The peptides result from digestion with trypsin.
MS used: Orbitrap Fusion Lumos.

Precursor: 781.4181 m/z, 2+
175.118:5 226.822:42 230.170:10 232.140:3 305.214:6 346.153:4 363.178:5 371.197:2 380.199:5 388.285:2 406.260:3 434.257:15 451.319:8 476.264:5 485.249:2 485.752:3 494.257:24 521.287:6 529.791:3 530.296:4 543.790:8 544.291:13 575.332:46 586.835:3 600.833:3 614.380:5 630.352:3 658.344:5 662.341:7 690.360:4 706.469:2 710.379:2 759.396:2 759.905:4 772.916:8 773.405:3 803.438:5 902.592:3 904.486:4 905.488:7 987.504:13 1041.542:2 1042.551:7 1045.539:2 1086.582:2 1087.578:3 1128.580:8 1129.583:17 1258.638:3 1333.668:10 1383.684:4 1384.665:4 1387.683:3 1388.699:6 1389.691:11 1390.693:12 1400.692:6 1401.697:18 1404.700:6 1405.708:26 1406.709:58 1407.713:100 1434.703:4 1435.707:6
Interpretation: [TMTpro]-ESHTIDVLMGR 0.99
PTMs: a TMTpro tag on the N-terminus
Monoisotopic mass: 1560.8255 Da
Error: -2.4 ppm
Explained intensity: 29%
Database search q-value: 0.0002
Residues whose order the peaks leave open: none
Interpreted peaks: 175.12 y1; 232.14 y2; 305.21 intact tag; 346.15 y3-NH3; 363.18 y3; 406.26 a1; 434.26 b1; 476.26 y4; 485.25 b6-H2O^2+; 485.75 b6-H2O^2+ isotope; 494.26 b6^2+; 521.29 b2; 543.79 b7^2+; 575.33 y5; 630.35 a3; 658.34 b3; 690.36 y6; 759.40 b4; 803.44 y7; 904.49 y8; 987.50 b6; 1041.54 y9; 1086.58 b7; 1087.58 b7 isotope; 1128.58 y10